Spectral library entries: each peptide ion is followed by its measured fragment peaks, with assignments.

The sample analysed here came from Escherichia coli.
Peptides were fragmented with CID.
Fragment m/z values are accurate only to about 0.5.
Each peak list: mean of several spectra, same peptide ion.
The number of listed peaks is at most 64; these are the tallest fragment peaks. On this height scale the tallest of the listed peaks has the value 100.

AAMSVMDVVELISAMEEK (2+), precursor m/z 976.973
404.90	12	y3
441.90	6	b5-H2O
536.10	15	y4
584.80	5	?
607.10	36	y5
608.00	8	y5 iso1
609.40	5	?
655.90	12	?
657.00	6	?
683.90	6	?
694.20	100	y6
695.20	26	y6 iso1
696.30	6	?
755.00	11	?
756.10	6	?
787.00	8	b8-H2O
804.90	8	b8
806.10	7	?
807.20	38	y7
808.20	14	y7 iso1
904.10	8	b9
917.20	6	?
920.30	30	y8
921.50	10	?
922.40	5	?
1015.20	7	b10-H2O
1032.70	12	?
1034.10	13	?
1049.20	42	y9
1050.30	20	y9 iso1
1074.10	9	?
1109.80	6	?
1128.10	16	?
1128.90	7	?
1130.10	5	?
1146.10	25	b11
1147.30	23	?
1148.40	31	y10
1149.40	28	y10 iso1
1241.10	12	?
1241.40	13	b12-H2O
1242.30	11	b12-H2O iso1
1243.20	6	?
1247.90	6	?
1259.20	47	b12
1260.20	41	b12 iso1
1261.30	15	?
1328.10	8	?
1346.20	20	b13
1347.30	14	b13 iso1
1348.30	6	?
1362.40	12	y12
1363.30	11	y12 iso1
1400.20	13	?
1401.00	9	?
1418.20	10	?
1493.40	17	y13
1494.50	28	?
1495.30	9	?
1548.30	13	b15
1549.30	16	b15 iso1
1550.30	7	?
1806.90	7	?
1807.90	7	?
Posterior probability: 0.99

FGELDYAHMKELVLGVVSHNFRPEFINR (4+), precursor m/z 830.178
549.30	4	y4
562.50	6	?
595.70	7	?
597.40	5	?
598.00	4	?
665.40	18	y10++
680.70	5	?
700.50	4	?
709.10	35	?
710.20	10	?
718.10	13	b12++
719.10	6	?
725.30	12	b6
745.00	5	?
747.10	13	?
751.00	4	?
758.50	49	?
759.10	11	?
767.60	29	b13++
768.40	10	?
775.20	13	y6
779.90	13	?
793.60	9	?
794.90	8	?
795.80	9	?
799.70	5	?
801.40	6	?
803.80	4	?
805.90	4	?
808.00	34	y13++
809.00	11	?
810.00	11	?
811.50	5	?
812.30	7	?
813.20	5	?
815.30	10	?
817.80	5	?
865.40	10	y22+++
865.90	6	?
884.30	5	?
893.30	100	y15++
894.20	25	?
901.00	4	?
902.30	10	b16++
919.60	25	y23+++
920.50	9	?
933.40	7	b8
942.60	31	y16++
943.70	11	?
952.20	6	?
953.00	5	?
958.00	29	y24+++
958.50	34	?
996.00	30	y25+++
996.70	10	?
999.60	11	?
1038.90	10	y26+++
1046.70	4	?
1052.70	5	?
1058.10	9	?
1058.90	7	?
1064.20	9	?
1193.40	6	y20++
1200.40	7	?
Posterior probability: 0.99

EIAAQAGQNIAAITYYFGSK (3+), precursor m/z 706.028
367.30	11	?
438.30	14	y4
484.60	13	?
490.10	19	?
495.30	14	b5-H2O
498.60	36	b10++
525.60	15	?
534.30	55	b11++
560.70	15	y10++ or b12-H2O++
566.30	12	b6-H2O
569.90	44	b12++
584.30	15	b6
601.30	41	y5
617.60	11	y11++ or b13-H2O++
625.60	11	?
626.50	45	b13++
641.20	16	?
666.20	17	?
668.10	29	?
670.40	18	?
672.60	11	?
674.30	20	y12++
677.10	54	b14++
678.00	12	?
737.40	11	?
740.60	14	?
745.50	14	?
749.70	52	?
758.50	16	?
764.40	98	y6
765.30	38	y6 iso1
766.80	16	y14++
767.50	15	?
781.60	11	?
793.50	30	?
802.50	31	y15++
804.50	14	?
826.60	15	?
840.10	39	b16++
840.90	12	?
857.40	15	?
858.90	14	?
865.40	100	y7
866.50	52	?
883.40	20	b9
913.60	33	b17++
914.60	17	?
925.60	18	?
929.20	13	?
937.40	13	y18++
941.50	20	?
942.40	13	?
952.50	12	?
978.50	35	y8
979.50	14	y8 iso1
985.70	26	b19++ or y19-NH3++
996.50	12	b10
1049.50	27	y9
1050.50	19	y9 iso1
1067.40	15	?
1120.60	30	y10
1121.50	23	y10 iso1
1138.60	29	b12
1139.50	13	b12 iso1
Posterior probability: 0.99

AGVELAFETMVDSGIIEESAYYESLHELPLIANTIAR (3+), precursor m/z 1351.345
541.10	5	b6
755.50	5	?
789.40	5	a8
957.80	8	?
968.60	16	y9
1002.00	11	y27+++ or y17++
1003.20	5	?
1031.50	21	b10-H2O
1050.70	13	?
1080.90	11	y19++
1091.80	5	?
1145.90	10	y20++
1148.30	16	b11
1149.60	7	?
1210.60	26	y11
1211.90	11	?
1213.50	5	?
1256.40	7	?
1263.50	17	b12
1266.80	24	y22++
1267.70	13	?
1268.50	5	?
1288.20	10	?
1315.50	7	?
1322.20	7	?
1324.50	5	?
1331.20	7	?
1333.40	6	?
1395.10	12	y25++
1395.80	36	?
1407.30	6	?
1444.40	10	?
1453.20	86	y26++
1454.00	42	?
1455.00	8	?
1493.20	7	y27-H2O++
1502.40	44	y27++
1503.00	100	?
1504.10	20	?
1520.60	10	b15
1538.10	6	?
1543.10	10	b28++
1547.90	7	y14
1565.80	5	?
1568.30	38	?
1569.20	18	?
1618.20	18	y29++
1618.90	48	?
1620.20	32	?
1622.70	6	?
1647.50	5	?
1674.20	15	y30-NH3++ or y30-H2O++
1675.60	7	?
1683.20	40	y30++
1684.20	25	?
1704.50	9	b31++
1735.20	6	?
1747.60	7	?
1756.60	29	y31++
1757.60	56	?
1758.50	9	?
1792.10	26	y32++
1793.10	28	?
1839.90	5	y16
Posterior probability: 0.99

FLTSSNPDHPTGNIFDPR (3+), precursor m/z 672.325
233.20	4	a2
261.10	3	b2
272.20	30	y2
273.20	3	?
362.20	1	?
534.20	2	?
557.00	1	?
573.80	2	?
585.80	1	?
601.50	1	?
618.80	1	?
627.80	1	?
632.10	2	?
633.30	1	?
636.40	1	?
638.30	3	?
715.00	1	?
723.30	1	?
725.10	2	?
732.40	5	?
733.10	7	?
740.50	5	y13++
741.50	7	b14++
742.50	6	?
745.40	2	?
783.80	6	y14++
784.40	2	?
809.50	1	?
827.30	12	y15++
828.00	3	?
846.20	2	?
854.60	8	?
855.40	3	?
857.50	1	?
860.40	2	?
863.50	71	b16-H2O++
864.40	7	?
869.10	2	y16-H2O++
872.30	52	b16++
872.90	16	?
878.00	100	y16++
878.90	10	?
881.20	2	?
882.00	2	?
901.90	1	?
934.30	2	?
934.90	1	?
999.20	1	?
1016.60	1	?
1094.50	4	?
1095.50	2	?
1208.30	2	?
1382.50	1	?
1383.50	1	?
1483.50	6	?
1484.50	4	?
1485.20	1	?
Posterior probability: 0.99